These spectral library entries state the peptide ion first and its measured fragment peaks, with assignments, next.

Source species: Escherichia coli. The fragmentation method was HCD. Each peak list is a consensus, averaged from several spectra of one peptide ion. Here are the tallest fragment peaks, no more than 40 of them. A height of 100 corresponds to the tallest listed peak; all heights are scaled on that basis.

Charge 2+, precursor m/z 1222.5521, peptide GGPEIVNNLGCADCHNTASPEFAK
90.095 16.0
92.564 10.0
110.072 14.8 H immonium
115.087 11.1
120.081 10.7 F immonium
129.102 17.8 y_1-H2O
136.076 9.2
137.116 17.5
147.113 14.7 y_1
155.081 6.9 int(GP)
175.119 9.6
199.107 23.1 int(PE-CO)
212.103 30.3 b_3
218.150 9.4 y_2
227.102 100.0 int(PE)
229.093 7.6 int(NN)
244.129 13.6
284.124 17.4 int(GPE)
294.180 12.0
295.140 9.0
312.191 6.7
313.150 23.7 a_4
323.134 12.0 b_4-H2O
340.186 31.0 int(PEI)
341.145 64.1 b_4
365.218 19.4 y_3
395.192 8.3
409.207 18.3
426.234 30.6 a_5
436.219 11.3 b_5-H2O
454.229 23.7 b_5
525.303 9.6 a_6
553.297 9.8 b_6
591.313 37.8 y_5
678.344 18.3 y_6
749.382 8.1 y_7
764.354 6.0 b_8-NH3
964.472 7.2 y_9
1204.536 7.0 y_11
1550.623 8.2 y_15
ID confidence: 0.99